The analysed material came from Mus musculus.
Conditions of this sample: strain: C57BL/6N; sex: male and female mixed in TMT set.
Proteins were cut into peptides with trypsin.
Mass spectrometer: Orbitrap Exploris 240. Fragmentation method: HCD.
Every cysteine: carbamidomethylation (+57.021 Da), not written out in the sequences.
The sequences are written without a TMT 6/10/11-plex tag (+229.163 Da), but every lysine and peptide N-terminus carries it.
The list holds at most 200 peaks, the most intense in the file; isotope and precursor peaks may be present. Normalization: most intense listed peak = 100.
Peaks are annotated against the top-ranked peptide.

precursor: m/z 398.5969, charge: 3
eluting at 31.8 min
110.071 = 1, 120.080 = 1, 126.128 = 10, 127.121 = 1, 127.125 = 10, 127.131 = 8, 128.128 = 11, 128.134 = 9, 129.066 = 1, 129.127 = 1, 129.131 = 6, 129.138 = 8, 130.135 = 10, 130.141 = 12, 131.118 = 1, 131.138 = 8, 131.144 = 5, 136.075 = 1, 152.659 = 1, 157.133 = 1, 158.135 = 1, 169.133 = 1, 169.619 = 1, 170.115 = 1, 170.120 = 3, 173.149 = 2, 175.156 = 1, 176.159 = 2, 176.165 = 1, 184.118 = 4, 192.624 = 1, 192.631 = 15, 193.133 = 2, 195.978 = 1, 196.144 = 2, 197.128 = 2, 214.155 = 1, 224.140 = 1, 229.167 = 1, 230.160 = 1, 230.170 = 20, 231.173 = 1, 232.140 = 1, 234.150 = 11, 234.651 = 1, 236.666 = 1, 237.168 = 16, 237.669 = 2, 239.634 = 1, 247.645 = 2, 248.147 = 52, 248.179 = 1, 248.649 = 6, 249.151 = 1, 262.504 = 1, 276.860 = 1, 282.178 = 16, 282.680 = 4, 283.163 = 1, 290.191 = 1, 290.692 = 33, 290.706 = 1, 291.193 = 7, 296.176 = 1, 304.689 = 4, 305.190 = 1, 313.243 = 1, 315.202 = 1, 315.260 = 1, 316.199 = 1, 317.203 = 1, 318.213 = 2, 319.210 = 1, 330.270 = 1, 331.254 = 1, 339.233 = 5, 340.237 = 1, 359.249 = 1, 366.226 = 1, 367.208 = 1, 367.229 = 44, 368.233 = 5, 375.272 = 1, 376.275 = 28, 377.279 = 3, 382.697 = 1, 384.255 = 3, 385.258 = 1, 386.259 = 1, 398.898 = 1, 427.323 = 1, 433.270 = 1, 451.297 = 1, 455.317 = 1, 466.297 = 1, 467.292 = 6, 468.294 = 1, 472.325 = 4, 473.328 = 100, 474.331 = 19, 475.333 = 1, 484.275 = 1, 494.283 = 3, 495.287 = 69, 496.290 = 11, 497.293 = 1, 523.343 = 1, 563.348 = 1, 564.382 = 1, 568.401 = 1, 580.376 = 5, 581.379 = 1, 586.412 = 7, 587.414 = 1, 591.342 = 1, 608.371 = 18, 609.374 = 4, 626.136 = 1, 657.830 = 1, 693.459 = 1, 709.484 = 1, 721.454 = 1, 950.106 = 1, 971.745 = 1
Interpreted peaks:
110.07: imm(H)
126.13: tag reporter
127.12: tag reporter
127.13: tag reporter
127.13: tag reporter
128.13: tag reporter
128.13: tag reporter
129.13: tag reporter
129.13: tag reporter
129.14: tag reporter
130.14: tag reporter
130.14: tag reporter
131.14: tag reporter
131.14: tag reporter
230.17: tag ion
231.17: tag ion isotope
237.17: y2++
237.67: y2++ isotope
282.18: internal ALP
304.69: b4++
305.19: b4++ isotope
359.25: y1-NH3
376.28: y1
377.28: y1 isotope
455.32: y2-H2O
473.33: y2
474.33: y2 isotope
475.33: y2 2nd isotope
568.40: y3-H2O
580.38: a4
581.38: a4 isotope
586.41: y3
587.41: y3 isotope
608.37: b4
609.37: b4 isotope
693.46: a5
721.45: b5
Call: GLHALPK
Conf.: likely, 80%
Precursor neutral mass: 1192.769 Da